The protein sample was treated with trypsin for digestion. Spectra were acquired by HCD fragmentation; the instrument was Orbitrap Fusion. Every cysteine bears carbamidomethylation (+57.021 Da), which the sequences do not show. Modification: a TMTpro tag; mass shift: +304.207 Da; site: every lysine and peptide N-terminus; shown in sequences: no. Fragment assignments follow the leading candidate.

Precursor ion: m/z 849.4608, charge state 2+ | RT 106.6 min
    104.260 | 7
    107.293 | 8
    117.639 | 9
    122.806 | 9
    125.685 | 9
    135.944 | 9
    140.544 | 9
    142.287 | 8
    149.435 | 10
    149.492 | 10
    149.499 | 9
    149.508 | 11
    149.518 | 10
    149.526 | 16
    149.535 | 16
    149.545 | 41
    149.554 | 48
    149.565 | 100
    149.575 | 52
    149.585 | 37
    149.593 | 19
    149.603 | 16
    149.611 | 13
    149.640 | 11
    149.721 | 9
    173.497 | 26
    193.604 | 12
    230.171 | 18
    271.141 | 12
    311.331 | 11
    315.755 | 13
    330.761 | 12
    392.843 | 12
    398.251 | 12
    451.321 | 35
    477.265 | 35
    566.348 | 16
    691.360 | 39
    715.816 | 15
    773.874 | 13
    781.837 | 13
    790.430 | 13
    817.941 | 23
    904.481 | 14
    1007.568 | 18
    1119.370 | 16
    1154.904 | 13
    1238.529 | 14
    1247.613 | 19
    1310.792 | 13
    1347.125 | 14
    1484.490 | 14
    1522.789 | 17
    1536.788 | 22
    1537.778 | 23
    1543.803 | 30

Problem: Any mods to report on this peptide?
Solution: No.

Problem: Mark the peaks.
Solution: y1 +K = 451.321, y2 +D = 566.348, y6 = 1007.568, b2 +GD = 477.265, b4 +VD = 691.360, b5 +V = 790.430, b6 +N = 904.481, b9 +VED = 1247.613

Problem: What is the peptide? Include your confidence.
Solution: GDVDVNVEDK
Reliability: high, 99%

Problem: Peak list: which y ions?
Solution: y1, y2 and y6.